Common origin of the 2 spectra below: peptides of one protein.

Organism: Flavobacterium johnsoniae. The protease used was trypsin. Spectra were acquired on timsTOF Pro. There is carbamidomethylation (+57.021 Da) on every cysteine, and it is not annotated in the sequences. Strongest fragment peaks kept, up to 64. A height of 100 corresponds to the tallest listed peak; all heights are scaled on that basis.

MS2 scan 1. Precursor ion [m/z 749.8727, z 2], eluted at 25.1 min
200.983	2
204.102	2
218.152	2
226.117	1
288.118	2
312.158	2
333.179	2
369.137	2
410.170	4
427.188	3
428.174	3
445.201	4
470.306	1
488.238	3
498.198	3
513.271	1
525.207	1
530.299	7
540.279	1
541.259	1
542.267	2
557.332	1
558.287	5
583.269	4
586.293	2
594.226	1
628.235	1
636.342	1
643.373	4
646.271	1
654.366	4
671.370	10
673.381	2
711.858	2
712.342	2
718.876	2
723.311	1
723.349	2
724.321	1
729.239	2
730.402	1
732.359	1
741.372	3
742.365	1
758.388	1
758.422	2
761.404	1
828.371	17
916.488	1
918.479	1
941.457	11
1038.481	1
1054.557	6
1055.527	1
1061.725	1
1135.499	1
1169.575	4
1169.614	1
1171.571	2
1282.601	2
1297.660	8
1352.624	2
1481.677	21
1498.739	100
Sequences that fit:
  SNKDLISGTYSDAK [0.99]
Fragment annotation: 218.15 is y2, 333.18 is y3, 427.19 is b4-H2O, 428.17 is b4-NH3, 445.20 is b4, 540.28 is b10 2+, 541.26 is b5-NH3, 558.29 is b5, 583.27 is y5, 643.37 is a6, 671.37 is b6, 724.32 is y7-NH3, 741.37 is parent-NH3 2+, 828.37 is y8, 916.49 is b9, 941.46 is y9, 1054.56 is y10, 1169.58 is y11, 1297.66 is y12, 1352.62 is b13, 1498.74 is parent

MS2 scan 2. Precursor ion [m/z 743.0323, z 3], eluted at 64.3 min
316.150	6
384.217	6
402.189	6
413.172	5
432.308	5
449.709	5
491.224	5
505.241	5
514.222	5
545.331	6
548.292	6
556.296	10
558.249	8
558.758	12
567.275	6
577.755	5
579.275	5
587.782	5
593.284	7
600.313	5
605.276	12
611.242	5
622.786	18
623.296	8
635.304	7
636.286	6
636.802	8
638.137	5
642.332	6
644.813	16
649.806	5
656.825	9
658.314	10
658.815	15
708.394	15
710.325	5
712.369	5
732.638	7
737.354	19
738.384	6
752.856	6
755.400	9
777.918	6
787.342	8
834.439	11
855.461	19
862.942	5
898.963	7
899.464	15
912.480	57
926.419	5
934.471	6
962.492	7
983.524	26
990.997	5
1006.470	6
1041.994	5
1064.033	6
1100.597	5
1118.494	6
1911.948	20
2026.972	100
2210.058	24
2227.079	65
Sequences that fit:
  SLDDENLKNSQAGFYDGILK [0.99]
Fragment annotation: 316.15 is b3, 413.17 is b4-H2O, 449.71 is b8-NH3 2+, 545.33 is y5, 556.30 is y10 2+, 558.76 is b10 2+, 622.79 is b11 2+, 649.81 is b12-NH3 2+, 656.83 is y12 2+, 658.31 is b12 2+, 658.82 is b12 2+ 13C, 708.39 is y6, 712.37 is y13-NH3 2+, 737.35 is parent-NH3 3+, 787.34 is b7, 834.44 is y15 2+, 855.46 is y7, 898.96 is y16 2+, 899.46 is y16 2+ 13C, 912.48 is y8, 983.52 is y9, 1911.95 is y17, 2026.97 is y18, 2227.08 is parent

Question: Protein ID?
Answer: TonB-dependent receptor, plug (Fjoh_1438, A5FJZ8).

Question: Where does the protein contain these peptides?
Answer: SNKDLISGTYSDAK (59-72), SLDDENLKNSQAGFYDGILK (419-438).

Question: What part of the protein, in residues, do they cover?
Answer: A total of 34 of 928 residues (4%).